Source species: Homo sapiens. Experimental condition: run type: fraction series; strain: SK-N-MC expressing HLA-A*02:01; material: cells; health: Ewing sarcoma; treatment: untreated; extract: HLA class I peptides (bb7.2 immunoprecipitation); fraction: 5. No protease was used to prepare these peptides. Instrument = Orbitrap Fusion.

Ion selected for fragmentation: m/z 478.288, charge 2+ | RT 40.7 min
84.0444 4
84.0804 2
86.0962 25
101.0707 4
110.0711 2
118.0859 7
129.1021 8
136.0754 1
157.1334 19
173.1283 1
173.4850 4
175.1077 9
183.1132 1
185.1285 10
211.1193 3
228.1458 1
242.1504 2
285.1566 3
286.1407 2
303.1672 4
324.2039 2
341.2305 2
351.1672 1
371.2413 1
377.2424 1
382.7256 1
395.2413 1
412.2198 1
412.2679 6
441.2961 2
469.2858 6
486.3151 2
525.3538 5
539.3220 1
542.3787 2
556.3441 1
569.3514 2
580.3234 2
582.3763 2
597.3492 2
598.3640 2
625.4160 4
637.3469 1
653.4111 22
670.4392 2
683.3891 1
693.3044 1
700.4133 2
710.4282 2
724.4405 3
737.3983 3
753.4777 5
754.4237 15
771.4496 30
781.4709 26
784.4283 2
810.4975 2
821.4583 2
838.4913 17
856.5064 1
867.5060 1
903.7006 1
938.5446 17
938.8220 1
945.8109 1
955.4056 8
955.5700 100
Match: ALARLQQGV
Confidence: 0.99
Modified residues: none
Calculated mass: 954.5611 Da
Share of listed intensity explained: 79%
Cleavages seen: 7 of 8
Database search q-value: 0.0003
Protein's organism: Homo sapiens
Precursor neutral mass: 954.561 Da
Order not fixed by the main ion series: A1-L2
Labelled peaks: y1 118.0859, y2 175.1077, y3 303.1672, y6 700.4133, y7 771.4496, b2 185.1285, b4 412.2679, b5 525.3538, b6 653.4111, b7 781.4709, b8 838.4913, y3-H2O 285.1566, y3-NH3 286.1407, y6-NH3 683.3891, y7-NH3 754.4237, y8-NH3 867.5060, b4-NH3 395.2413, b7-NH3 2+ 382.7256, b8-NH3 821.4583, a2 157.1334, a6 625.4160, a7 753.4777, a8 810.4975, precursor-H2O 2+ 469.2858, precursor 955.5700, int AR 228.1458, int LQ 242.1504, int LAR 341.2305, Q-NH3 immonium 84.0444, L/I immonium 86.0962, Q immonium 101.0707